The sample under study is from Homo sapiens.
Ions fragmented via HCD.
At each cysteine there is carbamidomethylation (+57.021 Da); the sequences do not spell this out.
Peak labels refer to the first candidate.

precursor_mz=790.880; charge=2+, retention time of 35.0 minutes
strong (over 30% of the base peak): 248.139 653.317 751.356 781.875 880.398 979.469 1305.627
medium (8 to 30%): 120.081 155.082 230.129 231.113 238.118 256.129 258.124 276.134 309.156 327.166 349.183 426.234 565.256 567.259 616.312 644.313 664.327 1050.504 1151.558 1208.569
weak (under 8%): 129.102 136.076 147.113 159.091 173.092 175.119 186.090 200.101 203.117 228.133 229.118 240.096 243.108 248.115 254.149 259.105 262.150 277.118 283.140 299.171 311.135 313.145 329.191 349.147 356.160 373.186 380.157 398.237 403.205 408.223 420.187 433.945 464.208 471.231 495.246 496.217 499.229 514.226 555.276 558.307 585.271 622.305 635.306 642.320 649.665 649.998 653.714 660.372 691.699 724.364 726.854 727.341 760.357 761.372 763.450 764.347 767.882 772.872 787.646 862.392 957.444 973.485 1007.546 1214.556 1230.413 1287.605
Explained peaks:
175.119 → y1
262.150 → y2
349.183 → y3
464.208 → y4
565.256 → y5
664.327 → y6
751.356 → y7
880.398 → y8
979.469 → y9
1050.504 → y10
1151.558 → y11
1208.569 → y12
1305.627 → y13
653.317 → y13^2
726.854 → y14^2
276.134 → b2
373.186 → b3
862.392 → y8-H2O
1287.605 → y13-H2O
644.313 → y13-H2O^2
258.124 → b2-H2O
259.105 → b2-NH3
356.160 → b3-NH3
514.226 → b5-NH3
585.271 → b6-NH3
1214.556 → b12-H2O
248.139 → a2
781.875 → precursor-H2O^2
155.082 → int. PG
173.092 → int. TA
229.118 → int. VE
238.118 → int. PGT-H2O
256.129 → int. PGT
327.166 → int. PGTA
426.234 → int. PGTAV
555.276 → int. PGTAVE
120.081 → imm F
Sequence: QFPGTAVESVTDSSR (99%)
Mods: none
Molecular formula: C66H105N19O26
Monoisotopic mass: 1579.7478 Da
Matched intensity: 77%
Bond coverage: 14 of 14
Protein match: Adaptin ear-binding coat-associated protein 2 (NECAP2, Q9NVZ3)
Location: 75-89
Precursor neutral mass: 1579.745 Da
Order not shown by the fragments: none